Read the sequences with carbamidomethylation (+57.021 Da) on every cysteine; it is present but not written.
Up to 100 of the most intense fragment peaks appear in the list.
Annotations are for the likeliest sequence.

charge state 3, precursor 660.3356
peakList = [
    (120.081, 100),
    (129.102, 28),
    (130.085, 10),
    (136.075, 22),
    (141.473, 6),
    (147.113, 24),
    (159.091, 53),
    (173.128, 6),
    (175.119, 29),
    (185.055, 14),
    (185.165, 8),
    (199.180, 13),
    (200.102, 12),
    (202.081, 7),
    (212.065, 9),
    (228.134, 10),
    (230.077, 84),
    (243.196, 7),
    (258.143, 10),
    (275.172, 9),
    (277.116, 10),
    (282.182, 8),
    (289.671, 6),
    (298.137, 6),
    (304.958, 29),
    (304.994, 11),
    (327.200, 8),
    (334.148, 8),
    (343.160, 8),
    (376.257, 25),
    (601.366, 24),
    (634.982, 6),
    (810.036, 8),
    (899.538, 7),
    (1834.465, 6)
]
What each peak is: 147.113 y1, 275.172 y2, 601.366 y5, 899.538 y8, 230.077 b2, 343.160 b3, 129.102 y1-H2O, 130.085 y1-NH3, 258.143 y2-NH3, 212.065 b2-H2O, 202.081 a2, 200.102 internal AQ, 228.134 internal NI, 277.116 internal FE, 327.200 internal QVV, 120.081 immonium F, 159.091 immonium W
Best hit: DNIFGAWFEAQVVQVQK
Confidence: 90%
Modifications: none
Chemical formula: C92H135N23O26
Precursor mass error: -5.0 ppm
Share of listed intensity explained: 65%
Bond coverage: 6 of 16
Protein: E3 ubiquitin-protein ligase UHRF1 (Uhrf1, Q8VDF2)
Protein positions: 141-157
Protein's organism: Mus musculus
Precursor neutral mass: 1977.985 Da
Order not fixed by the main ion series: D1-N2, F4-E9, A10-V12, V13-V15

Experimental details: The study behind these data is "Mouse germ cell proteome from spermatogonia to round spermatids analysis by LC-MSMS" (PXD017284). Sample source (organism): Mus musculus. The sample: material: male germ cells; fraction: fraction 4. Digestion enzyme: trypsin. Instrument: Q Exactive HF, HCD.